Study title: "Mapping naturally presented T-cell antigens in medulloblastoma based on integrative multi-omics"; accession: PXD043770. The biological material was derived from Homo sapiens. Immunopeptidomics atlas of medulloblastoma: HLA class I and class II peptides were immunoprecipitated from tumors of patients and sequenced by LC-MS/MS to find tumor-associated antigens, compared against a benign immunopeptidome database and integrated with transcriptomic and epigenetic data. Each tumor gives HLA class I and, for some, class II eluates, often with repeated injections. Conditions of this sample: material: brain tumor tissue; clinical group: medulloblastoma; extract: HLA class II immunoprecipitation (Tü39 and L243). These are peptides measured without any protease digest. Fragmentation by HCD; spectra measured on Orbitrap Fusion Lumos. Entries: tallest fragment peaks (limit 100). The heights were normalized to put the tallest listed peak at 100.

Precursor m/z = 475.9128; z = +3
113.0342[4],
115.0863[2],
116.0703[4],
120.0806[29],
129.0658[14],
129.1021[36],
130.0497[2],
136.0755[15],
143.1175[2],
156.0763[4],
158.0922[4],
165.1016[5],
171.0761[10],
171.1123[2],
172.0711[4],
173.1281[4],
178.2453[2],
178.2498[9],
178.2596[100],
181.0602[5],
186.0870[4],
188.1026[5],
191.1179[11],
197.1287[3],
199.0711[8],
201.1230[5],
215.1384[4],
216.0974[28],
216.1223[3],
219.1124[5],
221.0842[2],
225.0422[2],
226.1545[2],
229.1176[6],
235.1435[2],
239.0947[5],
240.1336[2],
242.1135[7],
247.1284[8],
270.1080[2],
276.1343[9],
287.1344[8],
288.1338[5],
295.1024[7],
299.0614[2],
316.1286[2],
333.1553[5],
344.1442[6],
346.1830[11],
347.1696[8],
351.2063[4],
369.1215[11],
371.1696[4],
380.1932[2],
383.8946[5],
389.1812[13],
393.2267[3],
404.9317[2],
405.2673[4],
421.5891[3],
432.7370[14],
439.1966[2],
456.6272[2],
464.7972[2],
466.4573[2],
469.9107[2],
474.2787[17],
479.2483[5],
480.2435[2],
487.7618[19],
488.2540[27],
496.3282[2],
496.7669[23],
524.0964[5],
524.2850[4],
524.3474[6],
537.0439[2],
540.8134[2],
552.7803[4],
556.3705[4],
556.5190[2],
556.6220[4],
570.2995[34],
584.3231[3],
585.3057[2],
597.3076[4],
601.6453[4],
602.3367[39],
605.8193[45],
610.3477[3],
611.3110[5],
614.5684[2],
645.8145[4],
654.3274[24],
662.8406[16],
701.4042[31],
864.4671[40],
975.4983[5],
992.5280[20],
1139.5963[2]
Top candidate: TNAFQYVQKNRG - firm
Modified residues: none
Formula: C62H96N20O19
Calculated monoisotopic mass: 1424.7161 Da
Organism: Homo sapiens
Neutral mass: 1424.717 Da
Assignments: 120.08 [imm(F)]; 136.08 [imm(Y)]; 158.09 [internal NA-CO]; 186.09 [internal NA]; 188.10 [a2]; 191.12 [internal AF-CO]; 199.07 [b2-NH3]; 216.10 [b2]; 219.11 [internal AF]; 270.11 [b3-NH3]; 276.13 [internal FQ]; 287.13 [b3]; 333.16 [internal NAF]; 346.18 [y3]; 347.17 [internal AFQ]; 351.21 [y6++]; 432.74 [y7++]; 439.20 [internal FQY]; 469.91 [precursor-H2O+++]; 474.28 [y4]; 488.25 [y8-NH3++]; 496.77 [y8++]; 570.30 [y9++]; 585.31 [y5-NH3]; 597.31 [y10-NH3++]; 602.34 [y5]; 605.82 [y10++]; 654.33 [y11-NH3++]; 662.84 [y11++]; 701.40 [y6]; 864.47 [y7]; 975.50 [y8-NH3]; 992.53 [y8]; 1139.60 [y9]